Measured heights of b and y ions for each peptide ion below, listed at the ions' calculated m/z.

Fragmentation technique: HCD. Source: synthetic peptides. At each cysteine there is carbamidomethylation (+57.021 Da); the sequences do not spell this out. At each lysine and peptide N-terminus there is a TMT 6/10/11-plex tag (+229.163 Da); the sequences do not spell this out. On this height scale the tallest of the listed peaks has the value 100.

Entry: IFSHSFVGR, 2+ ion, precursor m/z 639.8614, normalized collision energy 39
175.12|76% y1
232.14|17% y2
331.21|19% y3
343.25|89% b1
357.71|63% b4 2+
401.23|100% b5 2+
474.76|19% b6 2+
478.28|16% y4
490.32|32% b2
524.29|12% b7 2+
552.81|7% b8 2+
565.31|28% y5
577.35|47% b3
702.37|25% y6
714.41|21% b4
789.40|33% y7
801.45|28% b5
936.47|85% y8
948.51|9% b6
1047.58|6% b7
1104.60|19% b8

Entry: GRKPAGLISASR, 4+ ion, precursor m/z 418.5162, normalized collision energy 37
175.12|58% y1
210.61|1% y4 2+
222.15|10% b2 2+
262.15|9% y2
267.16|1% y5 2+
267.52|1% b3 3+
287.19|2% b1
299.87|3% b4 3+
323.55|3% b5 3+
333.19|17% y3
342.56|16% b6 3+
380.25|14% b7 3+
400.78|3% b3 2+
417.95|10% b8 3+
420.22|100% y4
443.29|4% b2
446.96|21% b9 3+
470.64|7% b10 3+
484.82|4% b5 2+
499.65|10% b11 3+
513.33|20% b6 2+
533.30|36% y5
569.88|22% b7 2+
614.88|3% y10 2+
626.42|10% b8 2+
646.39|6% y6
669.93|8% b9 2+
703.41|17% y7
774.45|7% y8
871.50|19% y9

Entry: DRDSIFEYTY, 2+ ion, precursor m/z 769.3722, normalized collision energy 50
182.08|100% y1
283.13|26% y2
345.20|66% b1
408.72|12% b5 2+
446.19|1% y3
482.26|11% b6 2+
501.30|16% b2
546.78|4% b7 2+
616.33|15% b3
703.36|18% b4
816.44|7% b5
963.51|3% b6

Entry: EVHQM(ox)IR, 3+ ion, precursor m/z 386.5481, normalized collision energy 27
175.12|24% y1
282.15|6% y4 2+
288.20|15% y2
298.17|63% b3 2+
350.68|24% y5 2+
359.21|62% b1
362.20|41% b4 2+
400.22|12% y6 2+
435.24|23% y3
435.72|15% b5 2+
458.28|100% b2
563.30|45% y4
595.34|33% b3
700.36|6% y5

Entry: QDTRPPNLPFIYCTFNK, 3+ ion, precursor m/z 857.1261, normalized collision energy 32
120.08|10% immonium F
358.23|13% b1
376.28|100% y1
473.26|51% b2
490.32|28% y2
519.78|11% b7 2+
574.30|4% b3
576.32|6% b8 2+
624.85|13% b9 2+
637.39|21% y3
698.38|34% b10 2+
730.40|11% b4
738.43|23% y4
754.92|24% b11 2+
836.46|13% b12 2+
898.47|23% y5
916.47|10% b13 2+
967.00|6% b14 2+
1038.55|9% b7
1040.53|6% b15 2+
1049.06|21% y15 2+
1061.53|27% y6
1097.55|5% b16 2+
1174.61|11% y7
1395.76|6% b10
1418.73|13% y9
1839.97|4% y13

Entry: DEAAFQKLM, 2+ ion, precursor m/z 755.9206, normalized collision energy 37
345.20|62% b1
474.24|69% b2
545.28|66% b3
616.31|90% b4
620.40|37% y3
624.85|100% b7 2+
681.40|47% b8 2+
748.46|33% y4
763.38|62% b5
891.44|53% b6
895.53|38% y5
966.56|29% y6
1037.60|27% y7
1166.64|22% y8

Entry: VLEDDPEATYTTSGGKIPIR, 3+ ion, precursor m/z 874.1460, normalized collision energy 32
175.12|11% y1
329.24|22% b1
385.26|11% y3
686.39|22% b4
797.46|11% y13 2+
801.42|89% b5
910.51|100% y15 2+
968.02|11% y16 2+
1146.60|11% y19 2+

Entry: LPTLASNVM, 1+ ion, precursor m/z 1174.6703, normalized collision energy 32
343.25|100% b1
440.31|7% b2
541.35|35% b3
634.32|1% y6
654.44|56% b4
725.48|57% b5
812.51|31% b6
832.42|27% y8
926.55|70% b7
1025.62|40% b8

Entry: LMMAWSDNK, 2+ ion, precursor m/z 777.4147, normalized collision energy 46
343.25|100% b1
376.28|30% y1
474.29|95% b2
490.32|30% y2
605.35|64% y3
676.37|28% b4
692.38|13% y4
862.45|3% b5
878.46|5% y5
949.48|3% b6
1064.51|5% b7